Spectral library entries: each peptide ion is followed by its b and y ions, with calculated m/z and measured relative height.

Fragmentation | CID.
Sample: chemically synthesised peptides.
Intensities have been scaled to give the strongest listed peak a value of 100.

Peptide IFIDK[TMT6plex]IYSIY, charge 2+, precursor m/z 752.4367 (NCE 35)
661.900,100.0% (b9^2+)
605.358,90.0% (b8^2+)
959.613,36.0% (b6)
1122.676,30.0% (b7)
561.842,29.0% (b7^2+)
1209.708,18.0% (b8)
545.261,14.0% (y4)
846.529,13.0% (b5)
295.165,10.0% (y2)
382.197,5.0% (y3)
489.271,5.0% (b4)
1130.630,5.0% (y7)
658.345,4.0% (y5)
1015.603,4.0% (y6)
1243.714,4.0% (y8)
261.160,3.0% (b2)
480.310,3.0% (b6^2+)
622.360,3.0% (y8^2+)
508.305,2.0% (y6^2+)
374.244,1.0% (b3)
423.768,1.0% (b5^2+)
1322.792,1.0% (b9)

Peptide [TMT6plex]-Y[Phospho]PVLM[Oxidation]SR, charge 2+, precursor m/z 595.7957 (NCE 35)
782.405,100.0% (b4)
473.200,54.0% (b1)
718.392,39.0% (y6)
669.321,27.0% (b3)
929.440,26.0% (b5)
409.186,25.0% (y3)
522.270,22.0% (y4)
262.151,19.0% (y2)
1016.473,14.0% (b6)
175.119,7.0% (y1)
359.699,6.0% (y6^2+)
311.173,1.0% (y5^2+)
621.339,1.0% (y5)

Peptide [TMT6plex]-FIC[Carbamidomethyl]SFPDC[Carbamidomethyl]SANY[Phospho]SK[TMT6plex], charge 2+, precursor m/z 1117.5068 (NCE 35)
1096.533,100.0% (b7)
1350.560,96.0% (y9)
884.454,82.0% (b5)
737.385,29.0% (b4)
650.353,25.0% (b3)
490.323,24.0% (b2)
376.276,22.0% (y1)
377.239,21.0% (b1)
1584.660,20.0% (y11)
978.450,18.0% (y6)
1253.507,16.0% (y8)
820.380,15.0% (y4)
1138.480,15.0% (y7)
891.417,13.0% (y5)
1497.628,13.0% (y10)
706.337,11.0% (y3)
463.308,10.0% (y2)
1256.564,10.0% (b8)
1857.775,10.0% (y13)
1414.633,8.0% (b10)
872.849,7.0% (y12^2+)
1343.596,7.0% (b9)
1528.676,7.0% (b11)
981.507,6.0% (b6)
1771.706,6.0% (b12)
1858.738,6.0% (b13)
1744.691,5.0% (y12)
929.391,3.0% (y13^2+)
675.784,2.0% (y9^2+)
749.318,2.0% (y10^2+)
569.744,1.0% (y7^2+)

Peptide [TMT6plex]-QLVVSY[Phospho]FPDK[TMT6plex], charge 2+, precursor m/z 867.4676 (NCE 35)
570.381,100.0% (b3)
376.276,93.0% (y1)
1164.554,78.0% (y7)
1358.660,74.0% (b9)
669.450,71.0% (b4)
1065.486,65.0% (y6)
471.313,57.0% (b2)
588.355,44.0% (y3)
1146.580,42.0% (b7)
358.229,38.0% (b1)
1263.622,30.0% (y8)
735.424,29.0% (y4)
1376.706,24.0% (y9)
756.482,19.0% (b5)
978.453,16.0% (y5)
999.511,11.0% (b6)
491.303,4.0% (y2)
1243.633,2.0% (b8)

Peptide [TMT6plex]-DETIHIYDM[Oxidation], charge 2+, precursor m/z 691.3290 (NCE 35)
608.806,100.0% (b8^2+)
413.219,48.0% (b5^2+)
938.514,46.0% (b6)
469.761,38.0% (b6^2+)
825.430,34.0% (b5)
551.293,28.0% (b7^2+)
444.144,22.0% (y3)
557.228,12.0% (y4)
575.287,11.0% (b3)
281.080,9.0% (y2)
1101.578,7.0% (b7)
345.197,5.0% (b1)
474.240,3.0% (b2)
1037.461,3.0% (y8)
807.371,1.0% (y6)
908.418,1.0% (y7)
1216.605,1.0% (b8)

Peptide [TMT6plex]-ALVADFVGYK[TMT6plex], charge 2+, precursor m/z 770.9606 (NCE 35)
699.424,100.0% (b5)
842.497,95.0% (y5)
1028.561,63.0% (y7)
596.361,59.0% (y3)
414.291,45.0% (b2)
513.360,45.0% (b3)
846.492,32.0% (b6)
945.561,32.0% (b7)
957.524,28.0% (y6)
1127.630,27.0% (y8)
695.429,25.0% (y4)
301.207,24.0% (b1)
584.397,20.0% (b4)
1240.714,18.0% (y9)
376.276,17.0% (y1)
539.339,14.0% (y2)
1002.582,14.0% (b8)
1165.646,10.0% (b9)
514.784,7.0% (y7^2+)

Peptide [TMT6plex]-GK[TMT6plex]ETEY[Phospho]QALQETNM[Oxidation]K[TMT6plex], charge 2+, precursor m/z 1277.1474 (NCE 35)
1246.612,100.0% (b6)
1179.624,76.0% (y8)
773.492,62.0% (b3)
1003.582,53.0% (b5)
1686.850,45.0% (b10)
1558.792,43.0% (b9)
995.503,39.0% (y6)
738.402,38.0% (y4)
1108.587,38.0% (y7)
1445.708,38.0% (b8)
1815.893,37.0% (b11)
644.450,32.0% (b2)
1374.671,27.0% (b7)
1780.803,25.0% (y12)
867.444,24.0% (y5)
874.540,20.0% (b4)
1550.712,18.0% (y10)
376.276,16.0% (y1)
1134.055,14.0% (y14^2+)
637.354,12.0% (y3)
1089.513,12.0% (b14^2+)
1307.683,8.0% (y9)
955.426,7.0% (y13^2+)
890.905,6.0% (y12^2+)
908.450,5.0% (b11^2+)
1015.995,5.0% (b13^2+)
523.311,4.0% (y2)
779.900,4.0% (b9^2+)
1916.941,3.0% (b12)
775.860,2.0% (y10^2+)
554.797,1.0% (y7^2+)
723.358,1.0% (b8^2+)
1679.755,1.0% (y11)

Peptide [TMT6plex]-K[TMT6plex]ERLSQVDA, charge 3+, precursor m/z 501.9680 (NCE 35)
650.411,100.0% (b7^2+)
600.877,88.9% (b6^2+)
707.925,66.6% (b8^2+)
205.082,22.2% (y2)
358.739,22.2% (b2^2+)
436.790,22.2% (b3^2+)
536.848,11.1% (b5^2+)
587.428,11.1% (b1)

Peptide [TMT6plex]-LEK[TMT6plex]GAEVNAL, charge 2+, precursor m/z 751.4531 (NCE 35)
650.387,100.0% (b8^2+)
685.906,86.0% (b9^2+)
543.832,58.0% (b6^2+)
593.366,44.0% (b7^2+)
479.310,11.0% (b5^2+)
1030.609,9.0% (y8)
472.297,7.0% (b2)
1086.656,7.0% (b6)
1159.652,7.0% (y9)
1185.724,6.0% (b7)
343.254,4.0% (b1)
829.555,4.0% (b3)
957.613,4.0% (b5)
545.293,1.0% (y5)
673.352,1.0% (y7)
886.576,1.0% (b4)